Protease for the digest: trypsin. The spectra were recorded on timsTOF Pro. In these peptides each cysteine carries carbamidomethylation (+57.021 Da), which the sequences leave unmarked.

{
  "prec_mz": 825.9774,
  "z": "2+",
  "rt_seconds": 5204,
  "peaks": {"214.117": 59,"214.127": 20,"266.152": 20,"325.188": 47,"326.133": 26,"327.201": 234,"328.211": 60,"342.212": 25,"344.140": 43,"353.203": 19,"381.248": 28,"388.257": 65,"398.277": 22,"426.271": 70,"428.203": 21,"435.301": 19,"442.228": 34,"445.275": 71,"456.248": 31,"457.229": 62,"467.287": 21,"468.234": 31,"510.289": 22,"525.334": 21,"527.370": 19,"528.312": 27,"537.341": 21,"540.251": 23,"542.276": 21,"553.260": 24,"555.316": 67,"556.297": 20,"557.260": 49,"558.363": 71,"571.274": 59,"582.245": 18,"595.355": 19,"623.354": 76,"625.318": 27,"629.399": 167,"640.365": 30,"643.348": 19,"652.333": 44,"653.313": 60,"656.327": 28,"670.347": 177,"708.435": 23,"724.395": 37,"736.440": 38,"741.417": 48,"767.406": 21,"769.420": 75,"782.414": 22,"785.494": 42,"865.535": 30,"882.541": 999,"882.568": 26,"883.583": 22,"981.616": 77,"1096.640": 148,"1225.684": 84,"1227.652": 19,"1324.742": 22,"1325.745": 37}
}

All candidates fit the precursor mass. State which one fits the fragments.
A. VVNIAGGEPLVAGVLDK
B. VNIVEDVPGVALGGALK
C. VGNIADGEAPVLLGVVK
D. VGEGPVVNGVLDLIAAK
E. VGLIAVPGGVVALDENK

Option: B; peptide: VNIVEDVPGVALGGALK. Matched b and y ions per candidate: 2 for A, 16 for B, 0 for C, 0 for D and 0 for E.

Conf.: secure
Peak annotations: [(214.117, "b2"), (325.188, "PGVA internal"), (327.201, "b3"), (388.257, "y4"), (398.277, "a4"), (426.271, "b4"), (445.275, "y5"), (456.248, "NIVE internal"), (457.229, "IVED internal"), (555.316, "b5"), (558.363, "y6"), (629.399, "y7"), (652.333, "b6-H2O"), (653.313, "b6-NH3"), (670.347, "b6"), (741.417, "a7"), (769.420, "b7"), (785.494, "y9"), (882.541, "y10"), (981.616, "y11"), (1096.640, "y12"), (1225.684, "y13"), (1324.742, "y14")]